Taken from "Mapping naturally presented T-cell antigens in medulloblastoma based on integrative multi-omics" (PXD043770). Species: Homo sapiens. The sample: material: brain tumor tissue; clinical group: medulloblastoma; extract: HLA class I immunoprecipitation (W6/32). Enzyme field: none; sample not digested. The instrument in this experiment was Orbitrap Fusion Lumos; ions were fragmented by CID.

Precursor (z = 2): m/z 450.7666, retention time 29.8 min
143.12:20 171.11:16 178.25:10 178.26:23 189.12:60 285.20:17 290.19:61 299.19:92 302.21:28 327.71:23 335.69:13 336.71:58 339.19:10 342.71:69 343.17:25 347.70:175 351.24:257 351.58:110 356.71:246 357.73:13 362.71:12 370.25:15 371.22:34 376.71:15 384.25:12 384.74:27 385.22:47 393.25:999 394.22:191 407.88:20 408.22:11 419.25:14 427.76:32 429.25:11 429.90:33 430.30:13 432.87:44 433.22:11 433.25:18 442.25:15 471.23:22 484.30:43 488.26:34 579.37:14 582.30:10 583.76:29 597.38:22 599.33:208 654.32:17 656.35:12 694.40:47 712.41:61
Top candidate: DARQKIGL (confidence 99%)
PTMs: none
Chemical formula: C38H69N13O12
Theoretical neutral mass: 899.5189 Da
Precursor mass error: -0.2 ppm
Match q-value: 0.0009
Interpreted peaks: {"189.12": "y2", "302.21": "y3", "430.30": "y4", "357.73": "y6 2+", "393.25": "y7 2+", "343.17": "b3", "471.23": "b4", "599.33": "b5", "712.41": "b6", "356.71": "b6 2+", "385.22": "b7 2+", "171.11": "y2-H2O", "384.74": "y7-NH3 2+", "582.30": "b5-NH3", "694.40": "b6-H2O", "347.70": "b6-H2O 2+", "376.71": "b7-NH3 2+", "442.25": "precursor-NH3 2+", "484.30": "internal ARQK"}